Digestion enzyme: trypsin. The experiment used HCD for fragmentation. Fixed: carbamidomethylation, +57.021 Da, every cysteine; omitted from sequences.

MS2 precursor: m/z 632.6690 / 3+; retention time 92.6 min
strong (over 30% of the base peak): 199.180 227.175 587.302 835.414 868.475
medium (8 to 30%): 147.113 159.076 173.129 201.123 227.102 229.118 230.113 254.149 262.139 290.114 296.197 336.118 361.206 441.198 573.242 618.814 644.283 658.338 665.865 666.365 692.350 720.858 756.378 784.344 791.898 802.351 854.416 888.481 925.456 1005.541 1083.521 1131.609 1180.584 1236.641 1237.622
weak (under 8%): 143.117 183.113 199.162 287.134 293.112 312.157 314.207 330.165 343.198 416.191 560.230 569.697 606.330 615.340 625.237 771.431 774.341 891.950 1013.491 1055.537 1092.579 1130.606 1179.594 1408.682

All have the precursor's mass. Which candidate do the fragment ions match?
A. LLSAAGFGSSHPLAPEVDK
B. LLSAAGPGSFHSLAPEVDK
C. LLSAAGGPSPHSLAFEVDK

Best fit: A
The matched b and y ions number 20 for A, 14 for B and 11 for C.

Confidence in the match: 0.99
Assigned peaks:
- y1+, 147.11
- int SA, 159.08
- int LS-CO, 173.13
- int LS-H2O, 183.11
- a2+, 199.18
- int LS, 201.12
- int PE, 227.10
- b2+, 227.18
- int EV, 229.12
- int SAA, 230.11
- y2+, 262.14
- int SAAG, 287.13
- b3-H2O+, 296.20
- b3+, 314.21
- y3-H2O+, 343.20
- y3+, 361.21
- int PEVD, 441.20
- y5+, 587.30
- y12++, 618.81
- y6+, 658.34
- y13++, 692.35
- y14++, 720.86
- y15++, 756.38
- y7+, 771.43
- y16++, 791.90
- y17++, 835.41
- y8+, 868.48
- y18++, 891.95
- y9+, 1005.54
- y10+, 1092.58
- y11+, 1179.59
- y12+, 1236.64